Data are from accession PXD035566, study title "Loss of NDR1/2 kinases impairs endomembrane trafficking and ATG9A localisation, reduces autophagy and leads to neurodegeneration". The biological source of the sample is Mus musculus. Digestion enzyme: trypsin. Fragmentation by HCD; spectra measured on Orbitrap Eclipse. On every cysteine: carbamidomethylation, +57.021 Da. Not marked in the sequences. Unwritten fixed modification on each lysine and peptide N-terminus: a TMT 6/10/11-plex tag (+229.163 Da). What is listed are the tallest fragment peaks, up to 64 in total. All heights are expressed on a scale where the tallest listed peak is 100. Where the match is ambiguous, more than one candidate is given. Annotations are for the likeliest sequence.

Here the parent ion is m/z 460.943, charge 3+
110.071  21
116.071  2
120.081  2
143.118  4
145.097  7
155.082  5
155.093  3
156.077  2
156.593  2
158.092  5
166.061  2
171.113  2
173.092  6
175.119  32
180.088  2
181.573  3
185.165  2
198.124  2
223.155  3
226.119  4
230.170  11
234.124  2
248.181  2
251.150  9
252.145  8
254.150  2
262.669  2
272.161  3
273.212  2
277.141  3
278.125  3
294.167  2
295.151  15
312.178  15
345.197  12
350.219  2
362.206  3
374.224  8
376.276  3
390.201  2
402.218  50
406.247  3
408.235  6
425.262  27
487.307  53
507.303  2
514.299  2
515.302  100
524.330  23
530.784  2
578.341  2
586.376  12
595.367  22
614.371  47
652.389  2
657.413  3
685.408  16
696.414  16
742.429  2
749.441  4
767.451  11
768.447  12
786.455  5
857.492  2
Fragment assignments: y1 +R 175.119 | y2 +H 312.178 | y2(2+) 156.593 | y3 +L 425.262 | y4 +V 524.330 | y4(2+) 262.669 | y5 +A 595.367 | y6 +T 696.414 | y7 +A 767.451 | b1 +D 345.197 | b2 +G 402.218 | b3 +L 515.302 | b4 +V 614.371 | b5 +A 685.408 | b6 +T 786.455 | b7 +A 857.492 | y1-NH3 158.092 | y2-H2O 294.167 | y2-NH3 295.151 | y3-NH3 408.235 | y4-NH3 507.303 | y5-NH3 578.341 | y7-H2O 749.441 | b6-H2O 768.447 | a2 374.224 | a3 487.307 | a4 586.376 | a5 657.413 | int(GL-CO) 143.118 | int(AT-CO) 145.097 | int(AT-H2O) 155.082 | int(GL) 171.113 | int(AT) 173.092 | int(LH-CO) 223.155 | int(LH) 251.150 | int(VAT-H2O) 254.150 | int(VAT) 272.161 | int(VLH) 350.219 | immonium H 110.071 | cleaved tag 230.170
Proposed peptide: DGLVATAVLHR
Estimated probability: 99%
Calculated mass: 1379.8088 Da | Matched intensity: 90% | Cleavages seen: 10 of 10 | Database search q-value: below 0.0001 | Residues the ladder does not order: none